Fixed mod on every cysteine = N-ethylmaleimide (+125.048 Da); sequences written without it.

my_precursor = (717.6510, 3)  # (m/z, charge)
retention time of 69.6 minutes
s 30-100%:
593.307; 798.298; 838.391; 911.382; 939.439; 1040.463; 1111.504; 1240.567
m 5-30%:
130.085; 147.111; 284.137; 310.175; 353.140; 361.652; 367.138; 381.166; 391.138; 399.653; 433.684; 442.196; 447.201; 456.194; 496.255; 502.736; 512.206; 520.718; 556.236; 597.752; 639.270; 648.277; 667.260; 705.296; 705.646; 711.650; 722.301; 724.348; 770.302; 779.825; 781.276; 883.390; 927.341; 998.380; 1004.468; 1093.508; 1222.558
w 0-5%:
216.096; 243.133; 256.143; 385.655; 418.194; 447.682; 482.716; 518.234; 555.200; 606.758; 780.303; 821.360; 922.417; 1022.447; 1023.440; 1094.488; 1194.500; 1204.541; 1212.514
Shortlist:
* GWHGDNMIEATTNMPWYK (confidence 99%)
Modified residues: none | Formula: C96H135N25O28S2 | Calculated monoisotopic mass: 2149.9350 Da | Matched intensity: 70% | Bonds covered: 13 of 17 | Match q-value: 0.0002 | Measured neutral mass: 2149.931 Da | Termini: one end was not made by the enzyme
Peaks accounted for: 147.111 (y1), 310.175 (y2), 496.255 (y3), 593.307 (y4), 724.348 (y5), 838.391 (y6), 939.439 (y7), 1240.567 (y10), 381.166 (b3), 667.260 (b6), 798.298 (b7), 399.653 (b7++), 911.382 (b8), 456.194 (b8++), 520.718 (b9++), 556.236 (b10++), 1212.514 (b11), 606.758 (b11++), 779.825 (b14++), 130.085 (y1-NH3), 821.360 (y6-NH3), 922.417 (y7-NH3), 1093.508 (y9-H2O), 1094.488 (y9-NH3), 1222.558 (y10-H2O), 781.276 (b7-NH3), 391.138 (b7-NH3++), 447.682 (b8-NH3++), 512.206 (b9-NH3++), 1194.500 (b11-H2O), 597.752 (b11-H2O++), 648.277 (b12-H2O++), 705.296 (b13-H2O++), 770.302 (a7), 883.390 (a8), 711.650 (parent-H2O+++), 216.096 (int. TN), 243.133 (int. IE), 256.143 (int. PW-CO), 284.137 (int. PW), 447.201 (int. PWY)

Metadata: Organisms in this study: Yarrowia lipolytica and Rhodotorula toruloides. The sample: strain: IFO0880; material: cells; method: label-free data-dependent acquisition, Orbitrap Fusion Lumos. Enzymatic digestion was performed using trypsin. Fragmented using HCD.